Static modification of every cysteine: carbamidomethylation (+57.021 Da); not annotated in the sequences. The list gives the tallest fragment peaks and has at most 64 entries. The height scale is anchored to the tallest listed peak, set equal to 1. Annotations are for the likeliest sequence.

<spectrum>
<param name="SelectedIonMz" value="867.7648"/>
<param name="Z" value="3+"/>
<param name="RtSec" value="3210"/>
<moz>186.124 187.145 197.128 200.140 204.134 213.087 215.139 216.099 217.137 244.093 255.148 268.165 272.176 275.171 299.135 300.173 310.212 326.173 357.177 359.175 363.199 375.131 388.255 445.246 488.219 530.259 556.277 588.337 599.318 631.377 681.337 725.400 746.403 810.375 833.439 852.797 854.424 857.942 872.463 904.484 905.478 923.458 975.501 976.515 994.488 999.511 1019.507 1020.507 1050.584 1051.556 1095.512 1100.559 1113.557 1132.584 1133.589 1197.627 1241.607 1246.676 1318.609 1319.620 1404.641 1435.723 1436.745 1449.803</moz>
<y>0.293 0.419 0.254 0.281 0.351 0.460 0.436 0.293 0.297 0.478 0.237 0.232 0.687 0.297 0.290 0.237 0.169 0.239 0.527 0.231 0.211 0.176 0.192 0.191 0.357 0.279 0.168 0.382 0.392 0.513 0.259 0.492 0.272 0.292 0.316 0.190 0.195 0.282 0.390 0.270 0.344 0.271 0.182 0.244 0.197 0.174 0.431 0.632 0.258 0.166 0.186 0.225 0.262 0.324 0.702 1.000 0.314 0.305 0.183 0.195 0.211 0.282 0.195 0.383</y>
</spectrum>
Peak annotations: 204.13: y2 +GK, 275.17: y3 +A, 388.26: y4 +I, 588.34: y6 +AE, 725.40: y7 +H, 363.20: y7++, 872.46: y8 +F, 1100.56: y10 +DI, 1197.63: y11 +P, 599.32: y11++, 215.14: b2 +LT, 854.42: b7, 1241.61: b11, 1404.64: b12 +Y, 186.12: y2-H2O, 1019.51: y19-H2O++, 197.13: b2-H2O, 310.21: b3-H2O, 994.49: b9-H2O, 1095.51: b10-H2O, 187.15: a2, 326.17: int(PDI), 681.34: int(PDIFHA)
Best match: LTIW(diox)GNHSATQYPDIFHAEIAGK
Chance of being right: 0.85
Could also be: anything else, 0.15
Modified residues: dioxidation on W4
Calculated monoisotopic mass: 2600.2660 Da
Precursor mass error: +2.5 ppm
Matched intensity: 37%
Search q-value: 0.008
Protein's organism: Streptomyces peucetius
Order taken from the database: L1-T2, I3-H7, S8-Q11, D14-I15, A18-E19, G22-K23

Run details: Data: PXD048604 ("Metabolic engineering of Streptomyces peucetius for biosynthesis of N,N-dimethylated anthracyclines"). This sample is of Streptomyces peucetius subsp. caesius origin. Proteolysis: trypsin. For these measurements the instrument was Q Exactive HF and fragmentation was done by HCD.